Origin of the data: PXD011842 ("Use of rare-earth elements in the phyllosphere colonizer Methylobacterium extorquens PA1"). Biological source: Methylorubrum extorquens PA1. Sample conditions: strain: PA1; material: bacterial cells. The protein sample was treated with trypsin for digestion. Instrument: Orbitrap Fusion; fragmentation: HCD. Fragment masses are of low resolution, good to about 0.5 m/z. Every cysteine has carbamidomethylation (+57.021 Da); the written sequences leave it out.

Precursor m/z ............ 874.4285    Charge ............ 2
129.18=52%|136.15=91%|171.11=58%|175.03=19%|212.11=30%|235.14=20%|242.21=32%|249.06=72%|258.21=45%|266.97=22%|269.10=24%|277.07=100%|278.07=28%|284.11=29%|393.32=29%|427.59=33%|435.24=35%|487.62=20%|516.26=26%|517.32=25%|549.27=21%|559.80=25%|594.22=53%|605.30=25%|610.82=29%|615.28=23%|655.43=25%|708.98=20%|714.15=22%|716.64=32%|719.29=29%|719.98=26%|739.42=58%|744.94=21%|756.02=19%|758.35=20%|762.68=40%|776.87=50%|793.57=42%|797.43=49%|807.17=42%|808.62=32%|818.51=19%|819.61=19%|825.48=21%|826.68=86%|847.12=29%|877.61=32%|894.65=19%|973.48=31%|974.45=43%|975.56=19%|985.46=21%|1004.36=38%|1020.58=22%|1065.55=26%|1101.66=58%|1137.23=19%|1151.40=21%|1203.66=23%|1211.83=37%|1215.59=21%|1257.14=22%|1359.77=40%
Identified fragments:
175.03,y1
435.24,y3
739.42,y6
826.68,y7
973.48,y8
487.62,y8++
1101.66,y9
277.07,b2
516.26,b5-H2O
758.35,b7-NH3
249.06,a2
Interpretation: YLIGSLQFSSGCPYR, probability 99%
Monoisotopic mass: 1746.8399 Da | Error: +1.4 ppm | Intensity explained: 24% | Cleavages seen: 7 of 14 | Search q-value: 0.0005 | Residues the ladder does not order: Y1-L2, I3-L6, S10-C12, P13-Y14